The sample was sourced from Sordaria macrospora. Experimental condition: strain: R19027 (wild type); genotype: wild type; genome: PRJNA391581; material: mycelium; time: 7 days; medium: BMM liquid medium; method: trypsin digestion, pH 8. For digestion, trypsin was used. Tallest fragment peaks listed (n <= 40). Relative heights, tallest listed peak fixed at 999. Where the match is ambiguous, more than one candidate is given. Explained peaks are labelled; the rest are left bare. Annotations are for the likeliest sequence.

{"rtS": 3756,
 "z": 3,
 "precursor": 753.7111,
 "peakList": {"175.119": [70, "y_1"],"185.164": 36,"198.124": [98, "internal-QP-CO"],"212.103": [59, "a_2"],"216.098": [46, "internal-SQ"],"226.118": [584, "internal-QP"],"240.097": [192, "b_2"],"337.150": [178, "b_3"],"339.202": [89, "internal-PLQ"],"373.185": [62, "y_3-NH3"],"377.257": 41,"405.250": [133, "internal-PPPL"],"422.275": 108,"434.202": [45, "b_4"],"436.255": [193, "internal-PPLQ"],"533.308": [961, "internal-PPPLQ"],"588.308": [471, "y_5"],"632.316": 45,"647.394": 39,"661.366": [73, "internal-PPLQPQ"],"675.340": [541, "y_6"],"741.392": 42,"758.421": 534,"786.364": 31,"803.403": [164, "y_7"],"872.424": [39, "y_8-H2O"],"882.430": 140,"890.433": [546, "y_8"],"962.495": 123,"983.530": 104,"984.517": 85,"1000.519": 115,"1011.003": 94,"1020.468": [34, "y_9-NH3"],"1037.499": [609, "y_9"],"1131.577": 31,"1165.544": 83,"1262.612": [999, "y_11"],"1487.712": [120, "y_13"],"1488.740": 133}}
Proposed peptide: [-17.0265]-QQPPPLQPQPQFSQSPTQSR
Est. probability: 99%
Other possibilities: none
PTMs: cyclisation to pyroglutamate on the N-terminus; Chemical formula: C99H151N29O32; Calculated monoisotopic mass: 2258.1080 Da; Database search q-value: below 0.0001; Protein: Zn(2)-C6 fungal-type domain-containing protein (SMACR_01836, A0A8S9A6E6); Taxon: Sordaria macrospora; Order not fixed by the main ion series: Q1-Q2, P5-Q7, P8-Q9, P10-Q11, P16-S19